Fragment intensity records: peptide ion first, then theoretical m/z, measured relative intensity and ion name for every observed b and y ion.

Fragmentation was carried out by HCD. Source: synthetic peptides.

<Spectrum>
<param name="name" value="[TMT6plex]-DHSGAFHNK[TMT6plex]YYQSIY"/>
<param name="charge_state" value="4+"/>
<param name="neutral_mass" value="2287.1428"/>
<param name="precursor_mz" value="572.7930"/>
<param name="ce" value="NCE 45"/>
<masses>182.0812 241.6317 285.1477 295.1652 313.6584 327.8295 345.1971 349.1770 365.8438 422.7112 482.2561 484.9298 491.2406 539.2842 548.2621 569.2881 593.6387 626.3096 697.3467 844.4151 981.4740 1095.5170</masses>
<heights>71 27 14 4 71 11 100 77 16 12 39 61 35 31 47 12 4 35 80 63 3 3</heights>
<assignment>"y1" "b2^2+" "b3^2+" "y2" "b4^2+" "b7^3+" "b1" "b5^2+" "b8^3+" "b6^2+" "b2" "b9^3+" "b7^2+" "b10^3+" "b8^2+" "b3" "b11^3+" "b4" "b5" "b6" "b7" "b8"</assignment>
</Spectrum>

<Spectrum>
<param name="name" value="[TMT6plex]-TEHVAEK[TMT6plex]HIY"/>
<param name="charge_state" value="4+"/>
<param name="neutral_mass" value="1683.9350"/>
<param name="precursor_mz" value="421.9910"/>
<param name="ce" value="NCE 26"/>
<masses>182.0812 295.1652 299.1633 331.2179 348.6975 384.2161 395.2447 409.2345 418.5800 448.7374 459.7660 460.2605 464.2663 495.2845 501.9610 544.8187 597.3194 627.3663 695.8958 696.3878 767.4249</masses>
<heights>7 9 27 2 17 8 2 4 51 7 1 30 100 21 5 19 28 46 3 7 1</heights>
<assignment>"y1" "y2" "b3^2+" "b1" "b4^2+" "b5^2+" "y4^2+" "y8^3+" "b7^3+" "b6^2+" "y5^2+" "b2" "b8^3+" "y6^2+" "b9^3+" "y7^2+" "b3" "b7^2+" "b8^2+" "b4" "b5"</assignment>
</Spectrum>

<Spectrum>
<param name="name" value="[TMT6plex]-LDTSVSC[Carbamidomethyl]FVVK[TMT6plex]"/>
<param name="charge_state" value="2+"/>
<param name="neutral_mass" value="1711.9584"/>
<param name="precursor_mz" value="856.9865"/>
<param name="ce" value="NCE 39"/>
<masses>343.2543 376.2757 458.2812 475.3441 559.3289 574.4125 628.3495 646.3609 721.4810 745.4293 832.4614 881.5116 968.5436 992.4920 1067.6121 1139.5604 1154.6440 1238.6288 1255.6918 1337.6973 1370.7188</masses>
<heights>34 100 83 53 19 21 9 38 13 22 14 9 17 16 5 16 5 14 7 6 4</heights>
<assignment>"b1" "y1" "b2" "y2" "b3" "y3" "y9^2+" "b4" "y4" "b5" "b6" "y5" "y6" "b7" "y7" "b8" "y8" "b9" "y9" "b10" "y10"</assignment>
</Spectrum>

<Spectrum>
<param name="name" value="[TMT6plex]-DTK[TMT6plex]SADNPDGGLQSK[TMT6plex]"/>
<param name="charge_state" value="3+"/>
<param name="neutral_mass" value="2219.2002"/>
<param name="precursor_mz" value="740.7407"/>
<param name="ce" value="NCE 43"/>
<masses>345.1971 376.2757 402.2550 445.7710 446.2448 463.3078 481.2896 538.8030 591.3663 595.8245 644.3509 701.8644 704.4504 730.3751 758.8858 761.4719 803.5027 818.4933 890.5347 933.5203 961.5718 1030.5730 1076.5988 1144.6160 1190.6417</masses>
<heights>28 38 5 8 7 49 13 100 27 37 9 13 9 8 10 7 5 37 4 7 3 12 9 4 5</heights>
<assignment>"b1" "y1" "b3^2+" "b4^2+" "b2" "y2" "b5^2+" "b6^2+" "y3" "b7^2+" "b8^2+" "b9^2+" "y4" "b10^2+" "b11^2+" "y5" "b3" "y6" "b4" "y7" "b5" "y8" "b6" "y9" "b7"</assignment>
</Spectrum>

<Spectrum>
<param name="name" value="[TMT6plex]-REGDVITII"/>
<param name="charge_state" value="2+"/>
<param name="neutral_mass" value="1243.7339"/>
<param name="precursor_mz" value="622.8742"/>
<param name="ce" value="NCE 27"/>
<masses>132.1019 245.1860 344.1848 346.2336 393.7190 450.2610 500.7849 557.3269 558.3861 687.3623 786.4307 899.5148 1000.5625 1113.6465</masses>
<heights>3 12 16 3 5 15 60 100 15 6 2 10 11 3</heights>
<assignment>"y1" "y2" "b4^2+" "y3" "b5^2+" "b6^2+" "b7^2+" "b8^2+" "y5" "b4" "b5" "b6" "b7" "b8"</assignment>
</Spectrum>

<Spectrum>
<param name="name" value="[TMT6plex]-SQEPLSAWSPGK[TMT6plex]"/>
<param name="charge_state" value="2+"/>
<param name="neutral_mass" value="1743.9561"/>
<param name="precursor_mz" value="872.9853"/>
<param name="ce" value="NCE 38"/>
<masses>317.2022 376.2757 433.2972 445.2608 530.3500 574.3034 617.3820 671.3562 784.4402 803.4613 871.4723 874.4984 942.5094 961.5305 1074.6145 1128.5887 1171.6672 1215.6207 1300.7098</masses>
<heights>31 24 7 36 100 56 40 8 10 12 13 7 14 7 1 6 12 6 1</heights>
<assignment>"b1" "y1" "y2" "b2" "y3" "b3" "y4" "b4" "b5" "y5" "b6" "y6" "b7" "y7" "y8" "b8" "y9" "b9" "y10"</assignment>
</Spectrum>

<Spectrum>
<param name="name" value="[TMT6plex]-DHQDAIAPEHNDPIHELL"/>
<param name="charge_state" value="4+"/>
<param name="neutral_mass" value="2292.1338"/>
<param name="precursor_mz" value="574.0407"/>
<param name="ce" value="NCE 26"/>
<masses>132.1019 241.6317 245.1860 305.6609 345.1971 363.1744 398.6930 448.5562 455.2350 482.2561 486.5706 490.7536 511.2875 524.9128 544.2802 557.2638 594.9584 640.6448 657.3279 683.6590 692.8464 721.4243 749.3884 786.8657 842.4205 891.9341</masses>
<heights>35 19 27 50 16 100 92 42 26 91 19 46 27 68 17 15 17 29 21 61 40 45 20 17 19 32</heights>
<assignment>"y1" "b2^2+" "y2" "b3^2+" "b1" "b4^2+" "b5^2+" "b10^3+" "b6^2+" "b2" "b11^3+" "b7^2+" "y4" "b12^3+" "y9^2+" "b13^3+" "b14^3+" "b15^3+" "y11^2+" "b16^3+" "y12^2+" "y6" "y13^2+" "b12^2+" "y15^2+" "b14^2+"</assignment>
</Spectrum>